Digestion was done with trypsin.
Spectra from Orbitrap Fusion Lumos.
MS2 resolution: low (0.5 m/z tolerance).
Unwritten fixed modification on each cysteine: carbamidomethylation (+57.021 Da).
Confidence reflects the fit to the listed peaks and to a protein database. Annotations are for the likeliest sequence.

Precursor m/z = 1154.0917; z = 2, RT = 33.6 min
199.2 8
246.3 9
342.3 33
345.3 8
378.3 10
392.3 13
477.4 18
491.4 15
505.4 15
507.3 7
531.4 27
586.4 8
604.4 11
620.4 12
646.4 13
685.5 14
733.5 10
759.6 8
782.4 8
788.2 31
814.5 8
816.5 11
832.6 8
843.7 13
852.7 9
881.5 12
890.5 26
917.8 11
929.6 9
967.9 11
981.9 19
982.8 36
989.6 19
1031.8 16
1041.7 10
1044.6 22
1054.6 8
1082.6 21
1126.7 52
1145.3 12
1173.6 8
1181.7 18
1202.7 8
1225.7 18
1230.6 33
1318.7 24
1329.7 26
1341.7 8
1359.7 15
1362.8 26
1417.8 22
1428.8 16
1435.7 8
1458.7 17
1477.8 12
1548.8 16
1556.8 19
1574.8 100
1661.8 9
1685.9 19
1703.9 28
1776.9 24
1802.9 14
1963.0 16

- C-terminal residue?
  K, that is, lysine.

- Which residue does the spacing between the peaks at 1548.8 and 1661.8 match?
  For a gap of 113.0, the match is leucine or isoleucine (L/I), with residue mass 113.1.

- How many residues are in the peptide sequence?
  The peptide is 20 residues long.

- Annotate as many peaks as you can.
  1574.8 = y14 | 1126.7 = y10 | 342.3 = b3 | 788.2 = y14²⁺ | 1703.9 = y15 | 531.4 = y5 | 890.5 = y8 | 1362.8 = y12 | 1318.7 = b11 | 1776.9 = b15 | 1417.8 = b12 | 1082.6 = b9 | 1556.8 = y14-H2O | 1685.9 = y15-H2O | 989.6 = y9 | 1225.7 = y11 | 477.4 = a4 | 1181.7 = b10 | 1963.0 = b17 | 1548.8 = b13 | 1031.8 = b18²⁺ | 505.4 = b4 | 1802.9 = y16 | 646.4 = y6 | 1477.8 = y13 | 1145.3 = prec-H2O²⁺ | 604.4 = b5 | 733.5 = b6 | 852.7 = y15²⁺ | 246.3 = y2 | 1661.8 = b14 | 586.4 = b5-H2O | 759.6 = y7 | 345.3 = y3 | 1054.6 = a9 | 199.2 = a2

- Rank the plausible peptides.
  1. ILDYVEPDHVHVMLDGEVVK - confident

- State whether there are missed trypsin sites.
  Zero.

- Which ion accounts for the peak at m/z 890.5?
  For m/z 890.5, the assignment is y8: the last 8 residues (MLDGEVVK), charge 1+.

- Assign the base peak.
  Identity of m/z 1574.8: y14 - the last 14 residues (PDHVHVMLDGEVVK), charge 1+.